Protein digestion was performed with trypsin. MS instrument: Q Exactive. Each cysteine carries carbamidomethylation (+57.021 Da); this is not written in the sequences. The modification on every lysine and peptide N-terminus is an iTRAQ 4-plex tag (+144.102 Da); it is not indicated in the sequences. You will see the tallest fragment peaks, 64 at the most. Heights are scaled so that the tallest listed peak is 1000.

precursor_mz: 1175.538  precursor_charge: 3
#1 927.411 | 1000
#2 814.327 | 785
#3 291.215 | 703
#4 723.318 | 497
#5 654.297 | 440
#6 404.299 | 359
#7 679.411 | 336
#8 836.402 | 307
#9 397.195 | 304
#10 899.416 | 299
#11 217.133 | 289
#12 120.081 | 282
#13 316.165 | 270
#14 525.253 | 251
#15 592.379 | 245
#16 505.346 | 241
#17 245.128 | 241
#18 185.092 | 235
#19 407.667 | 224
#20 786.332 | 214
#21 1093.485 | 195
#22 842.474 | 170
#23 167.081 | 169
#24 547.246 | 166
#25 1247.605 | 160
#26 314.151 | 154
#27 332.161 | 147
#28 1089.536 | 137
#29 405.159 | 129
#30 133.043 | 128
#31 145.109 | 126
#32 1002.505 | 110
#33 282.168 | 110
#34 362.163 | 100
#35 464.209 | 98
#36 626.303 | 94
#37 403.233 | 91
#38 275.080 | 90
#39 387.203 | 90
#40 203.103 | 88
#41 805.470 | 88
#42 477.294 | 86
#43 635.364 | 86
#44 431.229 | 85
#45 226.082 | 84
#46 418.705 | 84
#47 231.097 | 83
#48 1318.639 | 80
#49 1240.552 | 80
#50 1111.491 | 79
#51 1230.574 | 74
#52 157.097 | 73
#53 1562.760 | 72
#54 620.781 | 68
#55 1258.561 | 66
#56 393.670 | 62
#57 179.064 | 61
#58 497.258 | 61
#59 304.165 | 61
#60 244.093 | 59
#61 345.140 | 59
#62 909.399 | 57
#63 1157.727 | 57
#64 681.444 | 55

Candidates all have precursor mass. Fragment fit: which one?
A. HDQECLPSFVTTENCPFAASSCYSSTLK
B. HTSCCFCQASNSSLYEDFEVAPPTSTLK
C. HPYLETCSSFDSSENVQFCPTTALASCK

Option: A; peptide: HDQECLPSFVTTENCPFAASSCYSSTLK. The matched b and y ions number 21 for A, 5 for B and 3 for C.

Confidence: high
Peak labels:
mz,ion
120.081,immonium F
133.043,immonium C(cam)
145.109,tag ion
157.097,PS-CO internal
167.081,PS-H2O internal
185.092,PS internal
203.103,TT internal
217.133,PF-CO internal
231.097,TE internal
244.093,DQ internal
245.128,PF internal
275.080,NC internal
282.168,b1
291.215,y1
314.151,PSF-H2O internal
316.165,PFA internal
332.161,PSF internal
345.140,TEN internal
387.203,PFAA internal
397.195,b2
404.299,y2
405.159,CPF internal
407.667,b5^2+
431.229,PSFV internal
464.209,b6^2+
497.258,a3
505.346,y3
525.253,b3
547.246,b8-H2O^2+
592.379,y4
620.781,b9-H2O^2+
626.303,a4
654.297,b4
679.411,y5
786.332,a5
814.327,b5
842.474,y6
899.416,a6
909.399,b6-H2O
927.411,b6
1002.505,y7
1089.536,y8
1093.485,b8-H2O
1111.491,b8
1230.574,y10-NH3
1240.552,b9-H2O
1247.605,y10
1258.561,b9
1318.639,y11
1562.760,y13